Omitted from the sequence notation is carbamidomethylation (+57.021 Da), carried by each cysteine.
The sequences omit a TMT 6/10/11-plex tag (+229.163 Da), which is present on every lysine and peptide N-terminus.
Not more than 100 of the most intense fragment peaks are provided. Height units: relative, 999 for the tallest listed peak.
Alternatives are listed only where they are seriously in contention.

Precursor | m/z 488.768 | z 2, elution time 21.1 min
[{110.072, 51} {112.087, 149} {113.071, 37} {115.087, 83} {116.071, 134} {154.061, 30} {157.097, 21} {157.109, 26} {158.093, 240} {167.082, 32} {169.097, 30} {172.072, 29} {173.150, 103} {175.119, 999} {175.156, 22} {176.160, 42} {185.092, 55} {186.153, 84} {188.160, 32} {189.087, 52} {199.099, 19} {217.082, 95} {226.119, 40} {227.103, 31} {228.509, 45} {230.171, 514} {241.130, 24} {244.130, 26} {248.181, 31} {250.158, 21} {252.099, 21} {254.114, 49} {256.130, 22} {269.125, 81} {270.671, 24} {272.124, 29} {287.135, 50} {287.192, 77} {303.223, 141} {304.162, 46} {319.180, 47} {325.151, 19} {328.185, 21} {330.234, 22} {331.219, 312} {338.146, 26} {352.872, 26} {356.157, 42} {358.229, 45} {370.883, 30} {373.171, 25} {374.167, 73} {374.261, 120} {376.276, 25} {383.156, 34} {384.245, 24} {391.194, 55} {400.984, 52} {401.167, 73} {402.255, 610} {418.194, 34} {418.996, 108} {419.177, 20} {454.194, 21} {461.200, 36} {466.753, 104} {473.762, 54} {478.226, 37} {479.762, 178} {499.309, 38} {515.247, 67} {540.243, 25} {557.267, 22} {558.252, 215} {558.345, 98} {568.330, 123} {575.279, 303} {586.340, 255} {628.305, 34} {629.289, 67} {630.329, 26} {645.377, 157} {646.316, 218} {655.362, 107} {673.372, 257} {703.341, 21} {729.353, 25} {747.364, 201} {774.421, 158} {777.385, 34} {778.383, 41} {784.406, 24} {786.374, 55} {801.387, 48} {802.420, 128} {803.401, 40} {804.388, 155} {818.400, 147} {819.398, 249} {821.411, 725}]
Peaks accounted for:
175.119,y1 +R
304.162,y2 +E
391.194,y3 +S
478.226,y4 +S
575.279,y5 +P
646.316,y6 +A
331.219,b1 +T
402.255,b2 +A
499.309,b3 +P
586.340,b4 +S
673.372,b5 +S
802.420,b6 +E
157.109,y1-H2O
158.093,y1-NH3
287.135,y2-NH3
374.167,y3-NH3
461.200,y4-NH3
557.267,y5-H2O
558.252,y5-NH3
628.305,y6-H2O
629.289,y6-NH3
384.245,b2-H2O
568.330,b4-H2O
655.362,b5-H2O
784.406,b6-H2O
303.223,a1
374.261,a2
558.345,a4
645.377,a5
774.421,a6
479.762,parent-H2O²⁺
157.097,internal PS-CO
167.082,internal PS-H2O
169.097,internal AP
185.092,internal PS
189.087,internal SE-CO
217.082,internal SE
254.114,internal PSS-H2O
256.130,internal APS
272.124,internal PSS
401.167,internal PSSE
112.087,imm R-NH3
230.171,whole tag
Call: TAPSSER
Match confidence: almost certain
Protein match: Large ribosomal subunit protein uL24B (RPL26B, P53221)
Residues: 21-27
Peptide ends: one end was not made by the enzyme

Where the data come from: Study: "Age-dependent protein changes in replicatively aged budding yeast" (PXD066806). The biological source of the sample is Saccharomyces cerevisiae. The study asks which nuclear proteins change in abundance in the earliest stages of replicative aging in budding yeast. Nuclei from young daughter cells (about 0-2 generations) and moderately aged mother cells (about 6-7 generations) from mini-chemostat aging devices were compared by TMT proteomics, with 5 biological replicates per group multiplexed together. Recorded for this sample: strain: BY4743 (diploid); material: isolated nuclei. Cleaved with trypsin. Tandem mass spectra were obtained on Q Exactive.